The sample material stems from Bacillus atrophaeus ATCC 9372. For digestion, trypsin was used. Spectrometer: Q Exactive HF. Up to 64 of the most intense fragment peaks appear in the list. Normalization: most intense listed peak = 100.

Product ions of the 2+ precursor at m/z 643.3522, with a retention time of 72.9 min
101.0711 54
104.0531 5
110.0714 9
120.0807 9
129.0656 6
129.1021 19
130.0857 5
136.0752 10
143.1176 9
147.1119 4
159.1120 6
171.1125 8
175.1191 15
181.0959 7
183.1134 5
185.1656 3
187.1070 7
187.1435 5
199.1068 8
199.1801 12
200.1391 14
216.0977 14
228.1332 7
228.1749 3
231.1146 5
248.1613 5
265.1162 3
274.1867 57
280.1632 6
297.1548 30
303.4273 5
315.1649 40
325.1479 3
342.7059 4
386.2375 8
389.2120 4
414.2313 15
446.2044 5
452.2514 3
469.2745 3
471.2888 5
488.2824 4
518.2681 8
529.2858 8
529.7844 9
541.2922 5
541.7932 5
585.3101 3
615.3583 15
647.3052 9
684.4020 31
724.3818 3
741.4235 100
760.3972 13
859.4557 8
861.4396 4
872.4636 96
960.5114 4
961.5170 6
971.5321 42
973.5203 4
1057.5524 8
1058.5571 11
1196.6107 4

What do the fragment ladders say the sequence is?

The neutral mass of the precursor (m/z 643.3522, 2+) is 1284.690 Da.

y-ion series, C-terminus onward, starting at 19.018 (water plus a proton):
y1 175.1191: +156.1013 = R
y2 274.1867: +99.0676 = V
y3 389.2120: +115.0253 = D
y4 488.2824: +99.0704 = V
y6 684.4020: +196.1196 = a gap (could be P + V, in either order)
y7 741.4235: +57.0215 = G
y8 872.4636: +131.0401 = M
y9 971.5321: +99.0685 = V
How far from the last y ion to MH+? 314.17 = a gap (could be K + W, in either order)

We read the b series from the N-terminus, starting from a proton (1.007):
b2 187.1070: +186.0997 = a gap (could be S + V, in either order)
b3 315.1649: +128.0579 = Q
b4 414.2313: +99.0664 = V

Together the steps give [gap 186.0997]QVMG[gap 196.1196]VDVR, with each open stretch written as its mass.

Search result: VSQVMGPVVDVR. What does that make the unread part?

VS weighs 186.100, for the gap of 186.0997.
PV weighs 196.121, for the gap of 196.1196.
Total: 1284.686 Da calculated, 1284.690 Da from the precursor.

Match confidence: near certain
Marked peaks: 175.1191 (y1), 274.1867 (y2), 389.2120 (y3), 488.2824 (y4), 684.4020 (y6), 342.7059 (y6^2), 741.4235 (y7), 872.4636 (y8), 971.5321 (y9), 187.1070 (b2), 315.1649 (b3), 414.2313 (b4), 541.2922 (y10-18^2), 297.1548 (b3-18), 159.1120 (a2), 386.2375 (a4), 200.1391 (int QV-28), 216.0977 (int SQ), 228.1332 (int QV), 231.1146 (int VM), 446.2044 (int SQVM), 101.0711 (immonium Q), 104.0531 (immonium M), 541.7932 (y10-18^2 13C)